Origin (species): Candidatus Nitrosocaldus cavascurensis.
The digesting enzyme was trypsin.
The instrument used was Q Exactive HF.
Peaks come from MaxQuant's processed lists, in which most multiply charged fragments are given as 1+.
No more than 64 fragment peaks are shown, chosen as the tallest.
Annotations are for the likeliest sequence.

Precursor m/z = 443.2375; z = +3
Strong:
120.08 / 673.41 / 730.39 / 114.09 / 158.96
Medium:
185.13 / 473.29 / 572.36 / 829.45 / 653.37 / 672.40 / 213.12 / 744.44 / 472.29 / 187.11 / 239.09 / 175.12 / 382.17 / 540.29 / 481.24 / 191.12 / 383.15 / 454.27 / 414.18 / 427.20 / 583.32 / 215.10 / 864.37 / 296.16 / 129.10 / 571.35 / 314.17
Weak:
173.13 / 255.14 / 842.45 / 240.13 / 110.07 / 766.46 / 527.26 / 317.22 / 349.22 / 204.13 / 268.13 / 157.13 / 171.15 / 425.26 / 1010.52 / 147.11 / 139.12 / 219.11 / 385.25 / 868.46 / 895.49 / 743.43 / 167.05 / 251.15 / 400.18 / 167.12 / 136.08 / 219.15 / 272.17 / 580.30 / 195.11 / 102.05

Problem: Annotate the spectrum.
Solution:
| m/z | ion |
|---|---|
| 147.11 | y1 |
| 204.13 | y2 |
| 317.22 | y3 |
| 454.27 | y4 |
| 583.32 | y5 |
| 730.39 | y6 |
| 829.45 | y7 |
| 400.18 | b4 |
| 129.10 | y1-H2O |
| 187.11 | y2-NH3 |
| 268.13 | b3-NH3 |
| 382.17 | b4-H2O |
| 383.15 | b4-NH3 |
| 481.24 | b5-H2O |
| 580.30 | b6-H2O |
| 314.17 | internal VDV |
| 414.18 | internal FEH |
| 527.26 | internal FEHI |
| 102.05 | immonium E |
| 110.07 | immonium H |
| 120.08 | immonium F |

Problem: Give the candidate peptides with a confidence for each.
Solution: QGVDVVFEHIGK
Match probability: 0.99

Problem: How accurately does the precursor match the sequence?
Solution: theoretical_mz=443.2383; error=-1.9 ppm.

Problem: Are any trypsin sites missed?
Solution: No.